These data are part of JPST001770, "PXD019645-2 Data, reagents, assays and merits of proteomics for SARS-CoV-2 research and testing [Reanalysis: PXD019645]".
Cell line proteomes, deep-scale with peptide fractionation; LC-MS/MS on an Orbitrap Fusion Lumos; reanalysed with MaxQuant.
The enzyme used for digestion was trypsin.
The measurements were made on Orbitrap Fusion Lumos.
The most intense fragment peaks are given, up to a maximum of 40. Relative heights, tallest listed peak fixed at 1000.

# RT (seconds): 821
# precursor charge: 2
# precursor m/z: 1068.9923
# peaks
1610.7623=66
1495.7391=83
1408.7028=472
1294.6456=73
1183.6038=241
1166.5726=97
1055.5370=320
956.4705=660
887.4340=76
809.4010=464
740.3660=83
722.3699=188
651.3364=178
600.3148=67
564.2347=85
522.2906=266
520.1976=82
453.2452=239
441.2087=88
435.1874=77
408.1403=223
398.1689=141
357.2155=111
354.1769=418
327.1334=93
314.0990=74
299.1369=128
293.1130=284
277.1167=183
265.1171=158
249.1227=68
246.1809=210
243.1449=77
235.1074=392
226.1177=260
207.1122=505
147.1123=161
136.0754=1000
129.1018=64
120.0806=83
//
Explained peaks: 147.1123 is y1, 246.1809 is y2, 522.2906 is y4, 651.3364 is y5, 722.3699 is y6, 809.4010 is y7, 956.4705 is y8, 1055.5370 is y9, 1183.6038 is y10, 1408.7028 is y12, 1495.7391 is y13, 1610.7623 is y14, 235.1074 is b2, 398.1689 is b3, 129.1018 is y1-H2O, 357.2155 is y3-H2O, 1166.5726 is y10-NH3, 207.1122 is a2, 226.1177 is internal-PQ, 249.1227 is internal-EF-CO, 265.1171 is internal-YE-CO, 277.1167 is internal-EF, 293.1130 is internal-YE, 299.1369 is internal-YY-CO, 327.1334 is internal-YY, 354.1769 is internal-PQQ, 408.1403 is internal-YED, 435.1874 is internal-FSAE, 441.2087 is internal-SPQQ, 453.2452 is internal-PQQV, 600.3148 is internal-PQQVF, 120.0806 is imm. F, 136.0754 is imm. Y
Ranking:
* AYYEDSPQQVFSAEFEVK (confidence 99%)
Mass error: +0.6 ppm
Share of listed intensity explained: 94%
Bond coverage: 14 of 17
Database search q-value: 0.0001